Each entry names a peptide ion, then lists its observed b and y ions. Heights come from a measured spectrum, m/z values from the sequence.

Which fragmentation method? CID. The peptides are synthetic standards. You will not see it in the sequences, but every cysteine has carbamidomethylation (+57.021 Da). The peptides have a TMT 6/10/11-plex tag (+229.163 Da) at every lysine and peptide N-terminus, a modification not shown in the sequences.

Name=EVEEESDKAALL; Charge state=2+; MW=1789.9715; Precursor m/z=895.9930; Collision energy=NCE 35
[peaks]
m/z 359.213 intensiteit 10 b1
m/z 430.276 intensiteit 3 y6++
m/z 458.281 intensiteit 7 b2
m/z 587.324 intensiteit 12 b3
m/z 702.867 intensiteit 26 b8++
m/z 716.366 intensiteit 10 b4
m/z 716.890 intensiteit 1 y11++
m/z 738.385 intensiteit 58 b9++
m/z 744.518 intensiteit 43 y5
m/z 773.904 intensiteit 100 b10++
m/z 830.446 intensiteit 95 b11++
m/z 845.409 intensiteit 15 b5
m/z 859.545 intensiteit 4 y6
m/z 932.441 intensiteit 3 b6
m/z 946.577 intensiteit 10 y7
m/z 1047.468 intensiteit 56 b7
m/z 1075.620 intensiteit 10 y8
m/z 1204.662 intensiteit 10 y9
m/z 1333.705 intensiteit 7 y10
m/z 1432.773 intensiteit 8 y11

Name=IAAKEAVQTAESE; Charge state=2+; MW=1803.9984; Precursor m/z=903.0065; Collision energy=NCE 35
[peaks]
m/z 343.254 intensiteit 4 b1
m/z 414.291 intensiteit 3 b2
m/z 485.328 intensiteit 3 b3
m/z 521.837 intensiteit 11 b6++
m/z 571.371 intensiteit 19 b7++
m/z 635.400 intensiteit 39 b8++
m/z 664.278 intensiteit 12 y6
m/z 685.924 intensiteit 26 b9++
m/z 721.443 intensiteit 31 b10++
m/z 763.347 intensiteit 2 y7
m/z 785.964 intensiteit 100 b11++
m/z 829.480 intensiteit 38 b12++
m/z 842.586 intensiteit 5 b4
m/z 971.629 intensiteit 7 b5
m/z 1042.666 intensiteit 10 b6
m/z 1141.734 intensiteit 21 b7
m/z 1269.793 intensiteit 8 b8
m/z 1320.684 intensiteit 2 y10
m/z 1370.841 intensiteit 1 b9
m/z 1391.722 intensiteit 2 y11
m/z 1462.759 intensiteit 5 y12

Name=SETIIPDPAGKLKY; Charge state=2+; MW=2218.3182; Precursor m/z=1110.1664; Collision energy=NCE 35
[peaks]
m/z 446.245 intensiteit 5 b2
m/z 539.339 intensiteit 2 y2
m/z 547.292 intensiteit 13 b3
m/z 617.900 intensiteit 15 y7++
m/z 652.423 intensiteit 2 y3
m/z 660.377 intensiteit 34 b4
m/z 723.940 intensiteit 5 y9++
m/z 773.461 intensiteit 42 b5
m/z 780.482 intensiteit 2 y10++
m/z 841.000 intensiteit 2 b12++
m/z 887.548 intensiteit 2 y12++
m/z 952.069 intensiteit 1 y13++
m/z 985.540 intensiteit 69 b7
m/z 1009.681 intensiteit 2 y4
m/z 1019.629 intensiteit 13 b13++
m/z 1066.703 intensiteit 6 y5
m/z 1234.792 intensiteit 100 y7
m/z 1349.819 intensiteit 1 y8
m/z 1446.872 intensiteit 47 y9
m/z 1559.956 intensiteit 8 y10
m/z 1774.088 intensiteit 1 y12

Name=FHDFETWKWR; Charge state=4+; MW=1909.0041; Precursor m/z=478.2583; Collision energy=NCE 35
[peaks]
m/z 175.119 intensiteit 3 y1
m/z 257.652 intensiteit 35 b2++
m/z 315.166 intensiteit 59 b3++
m/z 359.732 intensiteit 5 y3++
m/z 361.198 intensiteit 3 y2
m/z 377.239 intensiteit 20 b1
m/z 378.880 intensiteit 2 y6+++
m/z 388.700 intensiteit 14 b4++
m/z 427.903 intensiteit 2 y7+++
m/z 452.771 intensiteit 13 y4++
m/z 453.221 intensiteit 29 b5++
m/z 466.245 intensiteit 2 y8+++
m/z 503.295 intensiteit 43 y5++
m/z 503.745 intensiteit 36 b6++
m/z 511.932 intensiteit 8 y9+++
m/z 514.298 intensiteit 19 b2
m/z 517.278 intensiteit 8 b8+++
m/z 567.817 intensiteit 100 y6++
m/z 579.305 intensiteit 4 b9+++
m/z 629.324 intensiteit 15 b3
m/z 641.351 intensiteit 96 y7++
m/z 698.864 intensiteit 75 y8++
m/z 775.414 intensiteit 1 b8++
m/z 776.393 intensiteit 2 b4
m/z 905.435 intensiteit 1 b5

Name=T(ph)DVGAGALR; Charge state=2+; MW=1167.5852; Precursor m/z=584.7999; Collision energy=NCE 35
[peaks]
m/z 175.119 intensiteit 3 y1
m/z 288.203 intensiteit 1 y2
m/z 359.240 intensiteit 1 y3
m/z 411.184 intensiteit 7 b1
m/z 416.262 intensiteit 4 y4
m/z 487.299 intensiteit 4 y5
m/z 526.211 intensiteit 41 b2
m/z 544.320 intensiteit 100 y6
m/z 625.280 intensiteit 8 b3
m/z 643.389 intensiteit 48 y7
m/z 682.301 intensiteit 3 b4
m/z 753.338 intensiteit 3 b5
m/z 758.416 intensiteit 18 y8
m/z 810.360 intensiteit 2 b6
m/z 881.397 intensiteit 5 b7
m/z 994.481 intensiteit 6 b8

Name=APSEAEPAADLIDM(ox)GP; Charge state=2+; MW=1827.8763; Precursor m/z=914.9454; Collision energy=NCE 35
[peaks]
m/z 301.207 intensiteit 10 b1
m/z 320.127 intensiteit 5 y3
m/z 435.154 intensiteit 15 y4
m/z 485.292 intensiteit 2 b3
m/z 548.238 intensiteit 5 y5
m/z 614.335 intensiteit 8 b4
m/z 661.323 intensiteit 9 y6
m/z 685.372 intensiteit 12 b5
m/z 776.349 intensiteit 12 y7
m/z 814.414 intensiteit 100 b6
m/z 847.387 intensiteit 8 y8
m/z 982.504 intensiteit 12 b8
m/z 1015.477 intensiteit 61 y10
m/z 1053.541 intensiteit 27 b9
m/z 1144.519 intensiteit 9 y11
m/z 1168.568 intensiteit 14 b10
m/z 1215.556 intensiteit 3 y12
m/z 1281.652 intensiteit 18 b11
m/z 1344.599 intensiteit 1 y13
m/z 1394.736 intensiteit 45 b12
m/z 1509.763 intensiteit 6 b13
m/z 1528.684 intensiteit 14 y15
m/z 1656.799 intensiteit 2 b14

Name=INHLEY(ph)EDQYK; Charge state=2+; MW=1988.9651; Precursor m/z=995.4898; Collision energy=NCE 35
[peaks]
m/z 343.254 intensiteit 12 b1
m/z 376.276 intensiteit 27 y1
m/z 457.297 intensiteit 19 b2
m/z 539.339 intensiteit 16 y2
m/z 540.260 intensiteit 5 b6++
m/z 577.752 intensiteit 3 y6++
m/z 594.356 intensiteit 24 b3
m/z 604.781 intensiteit 2 b7++
m/z 662.295 intensiteit 3 b8++
m/z 667.398 intensiteit 100 y3
m/z 707.440 intensiteit 27 b4
m/z 726.324 intensiteit 3 b9++
m/z 767.345 intensiteit 5 y9++
m/z 782.425 intensiteit 21 y4
m/z 807.856 intensiteit 5 b10++
m/z 824.366 intensiteit 12 y10++
m/z 836.483 intensiteit 33 b5
m/z 911.467 intensiteit 11 y5
m/z 1079.512 intensiteit 6 b6
m/z 1154.497 intensiteit 23 y6
m/z 1208.555 intensiteit 16 b7
m/z 1283.539 intensiteit 6 y7
m/z 1323.582 intensiteit 72 b8
m/z 1396.624 intensiteit 18 y8
m/z 1451.641 intensiteit 8 b9
m/z 1533.682 intensiteit 12 y9
m/z 1614.704 intensiteit 9 b10
m/z 1647.725 intensiteit 10 y10

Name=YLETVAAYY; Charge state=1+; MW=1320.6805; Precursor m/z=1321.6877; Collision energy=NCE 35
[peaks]
m/z 393.234 intensiteit 4 b1
m/z 506.318 intensiteit 9 b2
m/z 635.360 intensiteit 26 b3
m/z 736.408 intensiteit 39 b4
m/z 835.476 intensiteit 70 b5
m/z 906.513 intensiteit 89 b6
m/z 977.551 intensiteit 100 b7
m/z 1140.614 intensiteit 77 b8